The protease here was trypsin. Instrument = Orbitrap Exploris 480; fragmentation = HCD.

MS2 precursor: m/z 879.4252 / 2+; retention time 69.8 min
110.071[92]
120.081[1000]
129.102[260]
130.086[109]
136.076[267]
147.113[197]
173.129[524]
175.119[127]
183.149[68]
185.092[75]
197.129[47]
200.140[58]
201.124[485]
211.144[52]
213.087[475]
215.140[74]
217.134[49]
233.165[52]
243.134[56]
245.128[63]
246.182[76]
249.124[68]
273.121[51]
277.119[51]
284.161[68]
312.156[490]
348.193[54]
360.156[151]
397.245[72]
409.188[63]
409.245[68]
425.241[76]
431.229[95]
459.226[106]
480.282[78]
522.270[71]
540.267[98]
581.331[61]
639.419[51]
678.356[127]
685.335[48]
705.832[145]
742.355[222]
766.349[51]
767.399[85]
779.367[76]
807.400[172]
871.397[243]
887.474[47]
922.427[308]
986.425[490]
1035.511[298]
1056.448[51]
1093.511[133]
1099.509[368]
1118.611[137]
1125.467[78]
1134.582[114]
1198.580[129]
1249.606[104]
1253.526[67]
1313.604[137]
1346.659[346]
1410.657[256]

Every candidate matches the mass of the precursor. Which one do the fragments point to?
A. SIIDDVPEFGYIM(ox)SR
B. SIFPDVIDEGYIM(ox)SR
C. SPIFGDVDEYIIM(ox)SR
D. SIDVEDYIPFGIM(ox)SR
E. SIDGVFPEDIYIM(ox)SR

Option B: SIFPDVIDEGYIM(ox)SR.

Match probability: 0.99
Peak labels: Imm-F at 120.081, Imm-Y at 136.076, a2 at 173.129, y1 at 175.119, int(PD-28) at 185.092, b2 at 201.124, int(PD) at 213.087, int(FP-28) at 217.134, int(FP) at 245.128, int(PDV) at 312.156, b3 at 348.193, int(FPD) at 360.156, y3 at 409.188, int(PDVI) at 425.241, int(FPDV) at 459.226, y4 at 522.270, int(PDVID) at 540.267, y6-64 at 678.356, y5 at 685.335, y12^2 at 705.832, y6 at 742.355, y13^2 at 779.367, y7-64 at 807.400, y7 at 871.397, y8-64 at 922.427, y8 at 986.425, y9-64 at 1035.511, y9 at 1099.509, y10-64 at 1134.582, y10 at 1198.580, y11-64 at 1249.606, y11 at 1313.604, y12-64 at 1346.659, y12 at 1410.657